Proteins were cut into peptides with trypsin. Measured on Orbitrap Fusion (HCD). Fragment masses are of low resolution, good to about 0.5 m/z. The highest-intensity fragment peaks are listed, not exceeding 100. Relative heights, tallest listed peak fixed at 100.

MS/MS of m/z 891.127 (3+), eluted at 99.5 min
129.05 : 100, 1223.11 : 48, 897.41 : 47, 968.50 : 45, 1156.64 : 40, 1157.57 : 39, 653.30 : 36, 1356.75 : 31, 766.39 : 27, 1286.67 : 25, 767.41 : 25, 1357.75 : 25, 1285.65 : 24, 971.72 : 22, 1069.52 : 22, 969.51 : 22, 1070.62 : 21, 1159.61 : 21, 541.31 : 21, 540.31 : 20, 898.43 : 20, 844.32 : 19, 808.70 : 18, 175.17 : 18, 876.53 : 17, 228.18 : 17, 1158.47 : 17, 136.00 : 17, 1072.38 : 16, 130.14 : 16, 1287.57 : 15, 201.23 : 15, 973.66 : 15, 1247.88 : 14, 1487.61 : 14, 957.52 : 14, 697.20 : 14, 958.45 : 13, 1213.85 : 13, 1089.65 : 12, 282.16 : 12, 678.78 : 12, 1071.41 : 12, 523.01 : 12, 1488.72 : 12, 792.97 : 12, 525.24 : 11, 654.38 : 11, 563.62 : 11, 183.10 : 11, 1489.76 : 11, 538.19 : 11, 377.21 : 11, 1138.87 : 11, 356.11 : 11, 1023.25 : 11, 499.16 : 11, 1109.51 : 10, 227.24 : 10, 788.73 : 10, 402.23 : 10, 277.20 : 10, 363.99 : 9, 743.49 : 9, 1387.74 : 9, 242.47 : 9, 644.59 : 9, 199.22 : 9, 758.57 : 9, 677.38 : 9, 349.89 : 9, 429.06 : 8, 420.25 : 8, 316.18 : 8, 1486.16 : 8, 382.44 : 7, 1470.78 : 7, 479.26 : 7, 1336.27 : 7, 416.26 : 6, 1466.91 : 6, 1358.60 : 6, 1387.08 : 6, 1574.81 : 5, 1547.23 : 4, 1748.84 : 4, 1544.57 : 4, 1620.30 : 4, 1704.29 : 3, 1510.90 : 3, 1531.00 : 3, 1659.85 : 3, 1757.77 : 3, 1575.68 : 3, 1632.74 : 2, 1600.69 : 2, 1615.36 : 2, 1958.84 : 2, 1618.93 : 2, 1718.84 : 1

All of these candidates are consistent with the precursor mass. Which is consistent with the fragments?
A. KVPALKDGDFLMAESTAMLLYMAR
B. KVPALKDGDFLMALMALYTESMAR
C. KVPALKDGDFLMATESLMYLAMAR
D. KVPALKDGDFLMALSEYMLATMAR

Answer: A (KVPALKDGDFLMAESTAMLLYMAR). Matched fragment ions of the b and y series: 21 for A, 13 for B, 15 for C and 13 for D.

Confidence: 0.99
Explained peaks: 136.00 (imm Y) | 175.17 (y1) | 228.18 (b2) | 377.21 (y3) | 540.31 (y4) | 653.30 (y5) | 654.38 (y5 iso1) | 678.78 (y12^2) | 758.57 (b14^2) | 766.39 (y6) | 792.97 (b15-H2O^2) | 897.41 (y7) | 898.43 (y7 iso1) | 968.50 (y8) | 969.51 (y8 iso1) | 1069.52 (y9) | 1156.64 (y10) | 1213.85 (b22^2 or y22-H2O^2) | 1285.65 (y11) | 1356.75 (y12) | 1357.75 (y12 iso1) | 1470.78 (y13-NH3) | 1487.61 (y13) | 1488.72 (y13 iso1) | 1574.81 (a15) | 1600.69 (y14)